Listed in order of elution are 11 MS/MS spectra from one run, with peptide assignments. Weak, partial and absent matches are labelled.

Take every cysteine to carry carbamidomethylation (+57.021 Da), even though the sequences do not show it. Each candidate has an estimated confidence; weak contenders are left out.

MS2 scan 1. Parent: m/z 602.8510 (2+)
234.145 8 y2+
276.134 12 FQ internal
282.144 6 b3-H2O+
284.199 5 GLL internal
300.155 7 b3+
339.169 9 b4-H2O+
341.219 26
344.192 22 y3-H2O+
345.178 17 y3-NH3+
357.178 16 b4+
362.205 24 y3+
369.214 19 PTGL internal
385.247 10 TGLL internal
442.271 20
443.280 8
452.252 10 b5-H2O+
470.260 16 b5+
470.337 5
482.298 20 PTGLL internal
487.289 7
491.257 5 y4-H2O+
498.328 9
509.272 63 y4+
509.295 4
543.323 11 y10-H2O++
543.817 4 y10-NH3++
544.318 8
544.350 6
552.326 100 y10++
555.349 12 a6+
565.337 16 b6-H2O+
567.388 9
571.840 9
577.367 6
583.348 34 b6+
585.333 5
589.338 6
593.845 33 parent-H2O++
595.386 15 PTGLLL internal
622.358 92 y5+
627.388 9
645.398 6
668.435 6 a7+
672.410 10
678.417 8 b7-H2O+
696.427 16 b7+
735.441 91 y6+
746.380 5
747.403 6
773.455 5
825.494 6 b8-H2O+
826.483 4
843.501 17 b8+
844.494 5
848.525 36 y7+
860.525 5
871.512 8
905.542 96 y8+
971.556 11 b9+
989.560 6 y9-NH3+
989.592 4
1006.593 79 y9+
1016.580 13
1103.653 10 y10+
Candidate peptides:
1) TPTGLLLFQSK: 99%

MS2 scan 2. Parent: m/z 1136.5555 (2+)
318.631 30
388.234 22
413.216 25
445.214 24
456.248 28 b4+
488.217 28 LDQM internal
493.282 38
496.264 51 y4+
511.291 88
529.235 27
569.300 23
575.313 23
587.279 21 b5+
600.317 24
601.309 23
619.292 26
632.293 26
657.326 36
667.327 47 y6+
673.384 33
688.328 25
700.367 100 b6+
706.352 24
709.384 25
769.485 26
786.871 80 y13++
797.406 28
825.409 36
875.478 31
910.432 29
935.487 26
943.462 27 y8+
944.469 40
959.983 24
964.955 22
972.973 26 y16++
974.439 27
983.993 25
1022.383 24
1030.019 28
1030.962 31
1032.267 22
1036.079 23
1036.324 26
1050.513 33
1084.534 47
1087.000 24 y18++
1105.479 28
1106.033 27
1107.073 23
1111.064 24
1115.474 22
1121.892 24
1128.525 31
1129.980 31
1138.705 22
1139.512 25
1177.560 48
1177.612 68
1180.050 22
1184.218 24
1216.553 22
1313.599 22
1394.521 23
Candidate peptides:
1) VLDQMLPYMTHLYGNPHSR: 90%

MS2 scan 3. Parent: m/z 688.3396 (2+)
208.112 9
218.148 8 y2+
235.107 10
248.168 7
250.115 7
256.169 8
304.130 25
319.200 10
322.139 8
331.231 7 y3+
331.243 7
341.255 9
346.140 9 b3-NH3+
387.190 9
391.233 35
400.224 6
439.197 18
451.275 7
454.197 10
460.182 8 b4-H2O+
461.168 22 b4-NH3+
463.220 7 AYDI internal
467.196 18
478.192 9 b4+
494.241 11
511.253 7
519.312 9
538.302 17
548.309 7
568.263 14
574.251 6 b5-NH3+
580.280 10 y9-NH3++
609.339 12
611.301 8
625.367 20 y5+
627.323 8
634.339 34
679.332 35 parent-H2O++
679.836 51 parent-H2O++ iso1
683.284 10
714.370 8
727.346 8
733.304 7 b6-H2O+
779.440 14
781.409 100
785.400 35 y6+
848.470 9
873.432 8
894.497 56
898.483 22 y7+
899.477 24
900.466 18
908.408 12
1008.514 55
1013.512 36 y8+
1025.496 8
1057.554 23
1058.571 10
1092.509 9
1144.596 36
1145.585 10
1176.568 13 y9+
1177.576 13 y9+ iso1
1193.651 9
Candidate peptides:
1) QAYDICFFLAK: 99%

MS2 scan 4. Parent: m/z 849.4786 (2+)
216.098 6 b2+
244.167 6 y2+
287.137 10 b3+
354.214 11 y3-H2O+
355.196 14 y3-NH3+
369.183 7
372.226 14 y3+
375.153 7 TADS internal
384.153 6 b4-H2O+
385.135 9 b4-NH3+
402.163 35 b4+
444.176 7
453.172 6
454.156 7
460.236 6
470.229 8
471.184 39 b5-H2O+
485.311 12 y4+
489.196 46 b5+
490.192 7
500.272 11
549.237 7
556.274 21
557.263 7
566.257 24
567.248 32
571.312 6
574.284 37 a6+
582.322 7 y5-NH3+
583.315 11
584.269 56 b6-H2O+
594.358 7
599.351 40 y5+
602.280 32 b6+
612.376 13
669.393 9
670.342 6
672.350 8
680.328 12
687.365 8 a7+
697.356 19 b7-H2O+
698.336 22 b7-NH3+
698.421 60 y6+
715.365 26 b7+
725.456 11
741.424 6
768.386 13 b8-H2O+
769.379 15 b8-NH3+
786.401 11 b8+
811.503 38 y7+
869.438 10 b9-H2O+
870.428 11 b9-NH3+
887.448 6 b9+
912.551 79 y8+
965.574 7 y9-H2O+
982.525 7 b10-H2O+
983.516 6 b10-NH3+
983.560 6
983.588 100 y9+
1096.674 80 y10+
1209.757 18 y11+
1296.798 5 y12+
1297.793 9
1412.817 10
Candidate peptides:
1) NTADSILATIVNIQPK: 99%

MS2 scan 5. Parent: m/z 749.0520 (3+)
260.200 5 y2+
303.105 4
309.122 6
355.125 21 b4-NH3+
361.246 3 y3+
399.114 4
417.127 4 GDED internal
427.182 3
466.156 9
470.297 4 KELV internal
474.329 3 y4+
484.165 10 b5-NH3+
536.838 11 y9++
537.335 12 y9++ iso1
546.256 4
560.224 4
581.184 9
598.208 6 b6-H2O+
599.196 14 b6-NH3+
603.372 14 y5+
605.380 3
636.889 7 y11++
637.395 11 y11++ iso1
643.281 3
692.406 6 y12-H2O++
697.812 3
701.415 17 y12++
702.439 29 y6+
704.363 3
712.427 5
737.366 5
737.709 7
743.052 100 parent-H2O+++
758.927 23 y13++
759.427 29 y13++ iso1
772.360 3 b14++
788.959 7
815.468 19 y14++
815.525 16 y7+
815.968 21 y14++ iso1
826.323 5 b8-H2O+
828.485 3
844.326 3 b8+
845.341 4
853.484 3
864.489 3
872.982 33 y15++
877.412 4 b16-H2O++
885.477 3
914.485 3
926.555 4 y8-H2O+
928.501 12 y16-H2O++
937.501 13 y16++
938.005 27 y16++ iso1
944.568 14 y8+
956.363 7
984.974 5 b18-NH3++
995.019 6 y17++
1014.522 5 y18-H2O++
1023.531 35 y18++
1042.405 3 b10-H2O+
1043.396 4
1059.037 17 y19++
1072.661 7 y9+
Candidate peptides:
1) QAGDEDLDESIKELVEITLK: 99%

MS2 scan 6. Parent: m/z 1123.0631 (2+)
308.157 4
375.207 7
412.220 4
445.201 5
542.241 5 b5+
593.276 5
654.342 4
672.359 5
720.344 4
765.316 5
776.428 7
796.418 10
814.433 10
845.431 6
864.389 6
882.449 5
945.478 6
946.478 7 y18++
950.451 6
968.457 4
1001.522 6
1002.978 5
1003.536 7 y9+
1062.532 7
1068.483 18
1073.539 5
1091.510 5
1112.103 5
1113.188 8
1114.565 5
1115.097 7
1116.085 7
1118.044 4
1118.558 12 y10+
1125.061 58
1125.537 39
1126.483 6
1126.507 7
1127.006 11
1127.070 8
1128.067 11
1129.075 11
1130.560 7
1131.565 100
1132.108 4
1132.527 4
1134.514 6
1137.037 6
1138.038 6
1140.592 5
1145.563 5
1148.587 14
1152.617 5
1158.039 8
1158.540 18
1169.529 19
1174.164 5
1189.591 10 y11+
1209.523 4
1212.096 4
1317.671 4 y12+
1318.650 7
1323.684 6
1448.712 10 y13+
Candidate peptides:
1) (-17.03)-QLESTIAAMQADLDEAVSELK: 90%

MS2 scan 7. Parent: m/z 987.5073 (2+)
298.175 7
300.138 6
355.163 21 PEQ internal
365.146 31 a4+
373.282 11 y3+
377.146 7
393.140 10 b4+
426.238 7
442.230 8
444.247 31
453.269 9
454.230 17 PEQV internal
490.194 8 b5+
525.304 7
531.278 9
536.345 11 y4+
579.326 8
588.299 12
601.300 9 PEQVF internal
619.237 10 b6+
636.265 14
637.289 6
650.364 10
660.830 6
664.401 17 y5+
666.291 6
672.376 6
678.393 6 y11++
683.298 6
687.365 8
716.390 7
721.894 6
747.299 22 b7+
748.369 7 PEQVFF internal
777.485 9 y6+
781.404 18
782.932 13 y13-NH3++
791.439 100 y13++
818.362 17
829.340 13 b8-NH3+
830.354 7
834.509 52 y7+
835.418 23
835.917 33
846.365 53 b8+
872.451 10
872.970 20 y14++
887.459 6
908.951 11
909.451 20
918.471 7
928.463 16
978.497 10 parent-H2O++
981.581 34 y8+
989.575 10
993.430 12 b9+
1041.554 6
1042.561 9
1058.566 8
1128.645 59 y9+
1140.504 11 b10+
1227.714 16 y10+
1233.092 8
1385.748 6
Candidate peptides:
1) GGDYPEQVFFGLQYILK: 99%

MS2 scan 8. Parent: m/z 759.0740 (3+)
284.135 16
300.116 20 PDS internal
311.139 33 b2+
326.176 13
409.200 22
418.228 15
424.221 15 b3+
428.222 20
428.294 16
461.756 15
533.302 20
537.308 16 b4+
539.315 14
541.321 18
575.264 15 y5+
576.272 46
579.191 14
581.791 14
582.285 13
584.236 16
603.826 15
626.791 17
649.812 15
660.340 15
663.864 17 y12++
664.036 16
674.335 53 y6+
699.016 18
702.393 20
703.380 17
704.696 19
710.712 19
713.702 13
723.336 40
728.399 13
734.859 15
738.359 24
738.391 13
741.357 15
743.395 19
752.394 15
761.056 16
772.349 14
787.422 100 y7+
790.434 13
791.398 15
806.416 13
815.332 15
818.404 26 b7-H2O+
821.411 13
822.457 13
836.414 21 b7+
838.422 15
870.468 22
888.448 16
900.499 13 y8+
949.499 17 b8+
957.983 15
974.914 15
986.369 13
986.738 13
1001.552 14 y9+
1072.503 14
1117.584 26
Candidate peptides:
1) YFILPDSLPLDTLLVDDTPK: 99%

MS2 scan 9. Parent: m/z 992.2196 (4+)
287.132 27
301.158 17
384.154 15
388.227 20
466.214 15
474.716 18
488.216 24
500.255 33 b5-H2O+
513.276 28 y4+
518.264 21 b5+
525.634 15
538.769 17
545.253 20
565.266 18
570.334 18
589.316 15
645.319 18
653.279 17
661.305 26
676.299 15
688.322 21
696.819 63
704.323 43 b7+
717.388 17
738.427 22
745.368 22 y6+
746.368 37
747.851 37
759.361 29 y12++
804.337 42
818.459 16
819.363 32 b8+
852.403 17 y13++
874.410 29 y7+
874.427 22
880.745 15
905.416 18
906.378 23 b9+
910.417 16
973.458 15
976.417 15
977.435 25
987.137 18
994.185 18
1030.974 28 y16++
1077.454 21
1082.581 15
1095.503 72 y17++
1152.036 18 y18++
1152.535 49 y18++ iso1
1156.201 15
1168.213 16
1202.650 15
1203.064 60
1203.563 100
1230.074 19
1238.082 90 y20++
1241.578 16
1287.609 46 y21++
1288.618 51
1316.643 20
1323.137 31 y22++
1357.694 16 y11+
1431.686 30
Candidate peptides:
1) MITTAADDSSLSQAVATLEELDWCLEQLETMQTHK: 90%

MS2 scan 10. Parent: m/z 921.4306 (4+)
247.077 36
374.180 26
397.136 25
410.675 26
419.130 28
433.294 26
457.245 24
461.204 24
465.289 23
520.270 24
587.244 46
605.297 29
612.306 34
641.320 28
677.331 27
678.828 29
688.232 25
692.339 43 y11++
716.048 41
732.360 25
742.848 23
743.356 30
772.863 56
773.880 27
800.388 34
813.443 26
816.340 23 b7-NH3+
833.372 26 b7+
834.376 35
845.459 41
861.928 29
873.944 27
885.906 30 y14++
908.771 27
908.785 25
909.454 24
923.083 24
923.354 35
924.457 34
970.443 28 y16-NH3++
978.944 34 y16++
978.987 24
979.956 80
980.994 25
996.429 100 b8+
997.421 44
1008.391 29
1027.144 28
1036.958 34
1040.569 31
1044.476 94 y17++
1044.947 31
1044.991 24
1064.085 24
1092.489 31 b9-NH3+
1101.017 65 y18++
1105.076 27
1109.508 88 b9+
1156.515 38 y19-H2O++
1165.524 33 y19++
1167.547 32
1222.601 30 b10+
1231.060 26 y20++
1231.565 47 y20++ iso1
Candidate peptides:
1) LDEFNDVYIIMELMDANLCQVIQMDLDHER: 45%
2) IDEFNDVYIIMELMDANLCQVIQMDLDHER: 45%
Leucine and isoleucine cannot be told apart here.

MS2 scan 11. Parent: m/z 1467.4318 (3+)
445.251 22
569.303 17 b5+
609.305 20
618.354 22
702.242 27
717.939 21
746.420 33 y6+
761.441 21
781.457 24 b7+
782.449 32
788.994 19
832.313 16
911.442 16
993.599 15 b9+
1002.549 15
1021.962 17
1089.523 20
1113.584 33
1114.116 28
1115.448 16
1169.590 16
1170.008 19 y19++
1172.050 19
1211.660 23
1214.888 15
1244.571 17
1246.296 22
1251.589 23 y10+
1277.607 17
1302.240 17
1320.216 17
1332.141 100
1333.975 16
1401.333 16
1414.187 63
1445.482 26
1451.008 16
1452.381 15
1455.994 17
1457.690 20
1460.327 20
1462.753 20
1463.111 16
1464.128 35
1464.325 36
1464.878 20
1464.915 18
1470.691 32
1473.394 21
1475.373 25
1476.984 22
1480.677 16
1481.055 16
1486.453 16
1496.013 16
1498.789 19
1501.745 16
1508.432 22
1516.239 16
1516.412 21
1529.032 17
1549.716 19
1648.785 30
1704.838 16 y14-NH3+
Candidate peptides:
1) IVQNNIVVLIQDIIYPLLCINDDDIELFNDEPVEFVR: 60%
2) something else: 40%

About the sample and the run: This one is from Adineta vaga. Sample conditions: material: whole animal soluble protein extract. The protein sample was treated with trypsin for digestion. MS/MS acquired on timsTOF Pro.